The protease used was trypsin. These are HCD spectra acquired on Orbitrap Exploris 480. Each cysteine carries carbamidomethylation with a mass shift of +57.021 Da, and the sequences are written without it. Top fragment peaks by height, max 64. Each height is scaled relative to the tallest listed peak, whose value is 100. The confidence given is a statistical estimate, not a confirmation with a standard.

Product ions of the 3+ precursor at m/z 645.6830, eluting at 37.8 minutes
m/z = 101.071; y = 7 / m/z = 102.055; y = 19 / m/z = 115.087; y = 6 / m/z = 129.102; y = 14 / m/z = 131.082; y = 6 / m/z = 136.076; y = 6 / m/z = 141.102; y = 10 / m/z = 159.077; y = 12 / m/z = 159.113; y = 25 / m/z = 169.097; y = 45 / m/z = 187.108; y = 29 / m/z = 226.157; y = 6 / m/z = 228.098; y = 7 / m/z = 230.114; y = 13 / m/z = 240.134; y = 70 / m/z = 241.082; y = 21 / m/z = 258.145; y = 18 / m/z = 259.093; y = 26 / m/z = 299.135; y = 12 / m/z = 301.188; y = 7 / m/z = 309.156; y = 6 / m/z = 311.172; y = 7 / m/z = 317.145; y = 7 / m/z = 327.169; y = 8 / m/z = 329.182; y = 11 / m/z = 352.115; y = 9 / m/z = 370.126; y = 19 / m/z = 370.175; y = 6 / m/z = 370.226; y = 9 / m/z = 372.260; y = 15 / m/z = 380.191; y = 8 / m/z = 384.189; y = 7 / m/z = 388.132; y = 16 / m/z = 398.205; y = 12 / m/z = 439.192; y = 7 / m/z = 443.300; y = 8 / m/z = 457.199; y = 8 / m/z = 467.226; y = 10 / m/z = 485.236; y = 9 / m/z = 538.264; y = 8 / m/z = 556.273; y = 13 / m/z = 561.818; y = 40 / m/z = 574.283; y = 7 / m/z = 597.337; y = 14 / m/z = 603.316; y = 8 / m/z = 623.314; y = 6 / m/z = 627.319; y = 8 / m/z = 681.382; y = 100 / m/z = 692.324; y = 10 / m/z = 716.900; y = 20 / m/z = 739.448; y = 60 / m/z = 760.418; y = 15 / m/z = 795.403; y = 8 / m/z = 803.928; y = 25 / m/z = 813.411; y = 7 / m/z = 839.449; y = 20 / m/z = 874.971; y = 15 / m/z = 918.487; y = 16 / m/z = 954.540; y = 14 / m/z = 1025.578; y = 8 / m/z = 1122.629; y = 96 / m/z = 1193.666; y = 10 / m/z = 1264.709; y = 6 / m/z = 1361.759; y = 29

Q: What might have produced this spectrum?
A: VSAASSAPAAPASQPAQAPKK
Conf.: very high, 99%

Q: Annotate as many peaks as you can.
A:
372.260 y3
443.300 y4
739.448 y7
370.226 y7^2
954.540 y9
1025.578 y10
1122.629 y11
561.818 y11^2
1193.666 y12
597.337 y12^2
1264.709 y13
1361.759 y14
681.382 y14^2
716.900 y15^2
760.418 y16^2
803.928 y17^2
839.449 y18^2
874.971 y19^2
918.487 y20^2
187.108 b2
258.145 b3
329.182 b4
574.283 b7
813.411 b10
129.102 y1-H2O
169.097 b2-H2O
240.134 b3-H2O
311.172 b4-H2O
398.205 b5-H2O
485.236 b6-H2O
556.273 b7-H2O
795.403 b10-H2O
159.113 a2
301.188 a4
131.082 internal SA-CO
159.077 internal SA
226.157 internal PK
230.114 internal SAA
317.145 internal SAAS
327.169 internal SAPA
384.189 internal PASQ
101.071 imm. Q